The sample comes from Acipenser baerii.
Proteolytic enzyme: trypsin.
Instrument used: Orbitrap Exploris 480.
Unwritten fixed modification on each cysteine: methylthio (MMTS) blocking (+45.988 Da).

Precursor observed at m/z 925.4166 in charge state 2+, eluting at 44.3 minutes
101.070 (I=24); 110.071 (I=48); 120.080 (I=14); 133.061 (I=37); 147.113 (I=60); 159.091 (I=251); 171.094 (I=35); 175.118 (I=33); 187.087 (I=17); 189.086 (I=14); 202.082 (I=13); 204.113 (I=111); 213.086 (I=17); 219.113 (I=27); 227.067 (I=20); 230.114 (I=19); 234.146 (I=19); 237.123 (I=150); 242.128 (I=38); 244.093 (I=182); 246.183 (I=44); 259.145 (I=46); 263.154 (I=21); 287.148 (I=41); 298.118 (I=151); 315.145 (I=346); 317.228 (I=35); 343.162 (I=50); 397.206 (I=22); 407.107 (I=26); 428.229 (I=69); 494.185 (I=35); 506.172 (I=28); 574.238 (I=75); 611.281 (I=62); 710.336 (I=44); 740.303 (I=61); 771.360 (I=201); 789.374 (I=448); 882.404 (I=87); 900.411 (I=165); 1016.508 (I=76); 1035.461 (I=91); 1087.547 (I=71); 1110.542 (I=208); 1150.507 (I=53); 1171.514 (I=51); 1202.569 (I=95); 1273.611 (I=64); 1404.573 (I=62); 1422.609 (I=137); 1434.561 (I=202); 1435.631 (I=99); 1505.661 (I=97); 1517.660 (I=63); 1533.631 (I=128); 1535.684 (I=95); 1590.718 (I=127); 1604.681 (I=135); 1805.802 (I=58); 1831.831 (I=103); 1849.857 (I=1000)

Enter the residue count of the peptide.
It has 16 residues.

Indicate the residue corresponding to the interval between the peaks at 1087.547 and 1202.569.
With a residue mass of 115.027, aspartate (D) matches the gap of 115.022.

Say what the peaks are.
147.113  y1 +K
234.146  y2 +S
789.374  y7
1016.508  y9 +VQ
1087.547  y10 +A
1202.569  y11 +D
1273.611  y12 +A
1422.609  y13 +C
1535.684  y14 +I
315.145  b2 +WQ
428.229  b3 +I
771.360  y7-H2O
900.411  y8-NH3
1404.573  y13-H2O
1517.660  y14-H2O
298.118  b2-NH3
287.148  a2
407.107  int CADA
101.070  Imm-Q
159.091  Imm-W

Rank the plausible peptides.
#1 WQICADAVQPSNQESK (near certain, 99%)

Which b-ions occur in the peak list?
b2 and b3.

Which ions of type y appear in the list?
y1, y2, y7, y9, y10, y11, y12, y13 and y14.

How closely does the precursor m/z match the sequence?
Theoretical m/z 925.4140; mass error +2.8 ppm.

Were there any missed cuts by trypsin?
Zero.